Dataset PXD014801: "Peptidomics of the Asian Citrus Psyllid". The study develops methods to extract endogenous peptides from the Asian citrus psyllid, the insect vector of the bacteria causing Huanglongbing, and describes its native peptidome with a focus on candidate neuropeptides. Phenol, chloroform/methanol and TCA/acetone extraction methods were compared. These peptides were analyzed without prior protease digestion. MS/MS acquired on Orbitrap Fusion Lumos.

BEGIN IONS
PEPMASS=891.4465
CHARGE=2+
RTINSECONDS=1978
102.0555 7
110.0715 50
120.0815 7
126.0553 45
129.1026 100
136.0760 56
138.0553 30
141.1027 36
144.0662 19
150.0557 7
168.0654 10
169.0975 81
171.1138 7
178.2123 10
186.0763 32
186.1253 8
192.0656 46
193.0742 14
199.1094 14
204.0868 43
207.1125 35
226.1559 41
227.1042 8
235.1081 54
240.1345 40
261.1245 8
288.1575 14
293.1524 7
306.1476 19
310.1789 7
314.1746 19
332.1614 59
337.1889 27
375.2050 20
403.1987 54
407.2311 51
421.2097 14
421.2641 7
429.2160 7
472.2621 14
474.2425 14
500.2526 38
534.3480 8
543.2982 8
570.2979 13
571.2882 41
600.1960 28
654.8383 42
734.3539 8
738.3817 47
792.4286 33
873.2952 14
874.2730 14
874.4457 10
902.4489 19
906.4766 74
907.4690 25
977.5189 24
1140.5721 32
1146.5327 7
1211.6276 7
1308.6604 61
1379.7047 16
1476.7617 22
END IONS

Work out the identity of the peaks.
906.4766: y8
1308.6604: y12
332.1614: internal-YAP
136.0760: imm(Y)
403.1987: b4
235.1081: b2
407.2311: y3
738.3817: y6
654.8383: y12²⁺
571.2882: b6
240.1345: internal-APA
500.2526: internal-PAPAY
207.1125: a2
1140.5721: y10
337.1889: internal-APAP
977.5189: y9
1476.7617: y14
375.2050: a4
306.1476: b3
1379.7047: y13
474.2425: b5
570.2979: y4
543.2982: a6
310.1789: y2
293.1524: y2-NH3
1211.6276: y11
429.2160: internal-PAYP

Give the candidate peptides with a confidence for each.
AYAPAPAYAPAPAYPKY
Assignment confidence: 99%

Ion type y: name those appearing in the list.
y2, y3, y4, y6, y8, y9, y10, y11, y12, y13 and y14.

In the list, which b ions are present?
b2, b3, b4, b5 and b6.

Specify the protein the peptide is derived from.
LOW QUALITY PROTEIN: cuticle protein-like (LOC103515659, A0A1S3DBW7), residues 49 to 65 (not unique: other genes encoding it, 4).